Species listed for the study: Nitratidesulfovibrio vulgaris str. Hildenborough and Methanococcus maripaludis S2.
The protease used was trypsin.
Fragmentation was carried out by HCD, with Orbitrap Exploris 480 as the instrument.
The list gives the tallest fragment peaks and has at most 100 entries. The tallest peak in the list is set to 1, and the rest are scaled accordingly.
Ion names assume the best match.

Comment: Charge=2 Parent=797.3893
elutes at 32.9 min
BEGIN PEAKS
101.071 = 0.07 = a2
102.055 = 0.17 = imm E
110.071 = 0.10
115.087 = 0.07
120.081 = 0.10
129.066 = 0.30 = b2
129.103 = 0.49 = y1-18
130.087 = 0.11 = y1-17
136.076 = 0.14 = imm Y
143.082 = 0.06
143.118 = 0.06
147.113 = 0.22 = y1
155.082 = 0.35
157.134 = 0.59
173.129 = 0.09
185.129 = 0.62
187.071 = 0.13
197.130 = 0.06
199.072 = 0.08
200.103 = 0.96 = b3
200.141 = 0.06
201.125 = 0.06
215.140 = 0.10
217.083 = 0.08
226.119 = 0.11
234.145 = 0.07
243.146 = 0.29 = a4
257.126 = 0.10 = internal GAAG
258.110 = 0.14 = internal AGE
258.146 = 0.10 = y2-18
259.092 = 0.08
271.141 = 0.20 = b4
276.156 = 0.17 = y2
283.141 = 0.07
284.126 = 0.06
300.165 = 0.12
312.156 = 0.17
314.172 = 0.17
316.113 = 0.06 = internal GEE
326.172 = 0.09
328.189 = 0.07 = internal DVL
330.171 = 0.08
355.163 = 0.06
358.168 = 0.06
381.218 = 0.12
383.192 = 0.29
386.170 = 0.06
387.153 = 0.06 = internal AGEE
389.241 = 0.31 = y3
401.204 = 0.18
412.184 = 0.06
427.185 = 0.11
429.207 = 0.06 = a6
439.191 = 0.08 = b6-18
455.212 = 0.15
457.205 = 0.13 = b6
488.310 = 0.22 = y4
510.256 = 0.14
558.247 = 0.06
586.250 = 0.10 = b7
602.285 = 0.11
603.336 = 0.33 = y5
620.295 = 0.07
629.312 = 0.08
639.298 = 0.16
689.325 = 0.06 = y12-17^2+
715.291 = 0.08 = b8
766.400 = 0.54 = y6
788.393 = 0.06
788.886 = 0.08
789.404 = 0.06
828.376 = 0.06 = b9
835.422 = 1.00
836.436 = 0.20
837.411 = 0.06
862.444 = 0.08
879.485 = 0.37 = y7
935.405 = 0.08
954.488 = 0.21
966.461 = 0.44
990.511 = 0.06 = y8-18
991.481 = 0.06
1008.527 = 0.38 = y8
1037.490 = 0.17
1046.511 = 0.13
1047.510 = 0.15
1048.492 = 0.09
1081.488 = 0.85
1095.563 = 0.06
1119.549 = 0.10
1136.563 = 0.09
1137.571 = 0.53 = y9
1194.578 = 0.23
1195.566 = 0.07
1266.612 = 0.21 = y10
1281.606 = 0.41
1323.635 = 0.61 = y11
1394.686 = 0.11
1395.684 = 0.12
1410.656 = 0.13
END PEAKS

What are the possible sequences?
AGAAGEEELYDVLEK
Probability correct: 0.99